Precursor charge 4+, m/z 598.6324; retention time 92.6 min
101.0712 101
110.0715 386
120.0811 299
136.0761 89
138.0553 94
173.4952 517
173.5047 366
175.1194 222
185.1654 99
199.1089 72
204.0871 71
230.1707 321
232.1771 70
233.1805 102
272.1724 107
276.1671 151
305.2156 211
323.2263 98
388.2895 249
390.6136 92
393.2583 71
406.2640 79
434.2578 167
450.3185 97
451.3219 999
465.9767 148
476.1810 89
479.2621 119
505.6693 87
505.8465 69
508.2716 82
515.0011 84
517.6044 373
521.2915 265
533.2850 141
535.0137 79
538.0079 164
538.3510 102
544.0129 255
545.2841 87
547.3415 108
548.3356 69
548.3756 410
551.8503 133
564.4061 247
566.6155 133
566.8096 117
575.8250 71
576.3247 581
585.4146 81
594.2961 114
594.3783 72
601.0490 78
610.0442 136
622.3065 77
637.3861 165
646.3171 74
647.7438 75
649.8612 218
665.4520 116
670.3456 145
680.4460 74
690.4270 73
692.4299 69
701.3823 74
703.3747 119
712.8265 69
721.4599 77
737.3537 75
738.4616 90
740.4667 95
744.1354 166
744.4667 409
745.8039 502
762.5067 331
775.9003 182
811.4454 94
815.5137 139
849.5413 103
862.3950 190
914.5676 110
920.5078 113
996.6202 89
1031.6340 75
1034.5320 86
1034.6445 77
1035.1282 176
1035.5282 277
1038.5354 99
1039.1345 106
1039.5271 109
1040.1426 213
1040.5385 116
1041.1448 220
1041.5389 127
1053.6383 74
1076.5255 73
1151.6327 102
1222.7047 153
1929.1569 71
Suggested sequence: (tmtpro)-K(tmtpro)K(tmtpro)PEFSPTLK(tmtpro), 0.99
Elemental formula: C87[13C]28H191N17[15N]8O27 | Monoisotopic mass: 2390.5043 Da | Bonds covered: 7 of 9 | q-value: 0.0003 | Protein's organism: Mus musculus | Residues whose order the peaks leave open: K1-K2, P3-E4
Ion assignments:
120.0811 imm F
305.2156 whole tag
390.6136 b2+++
451.3219 y1+
465.9767 b4+++
515.0011 b5+++
544.0129 b6+++
564.4061 y2+
585.4146 b2++
594.3783 precursor-NH3++++
610.0442 b8+++
647.7438 b9+++
665.4520 y3+
762.5067 y4+
815.5137 b6++
849.5413 y5+
914.5676 b8++
996.6202 y6+
1222.7047 y8+

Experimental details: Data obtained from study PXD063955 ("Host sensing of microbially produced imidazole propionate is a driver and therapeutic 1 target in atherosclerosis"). This sample is of Mus musculus origin. Protein digestion was performed with trypsin. How were the spectra acquired? On Orbitrap Fusion, using HCD.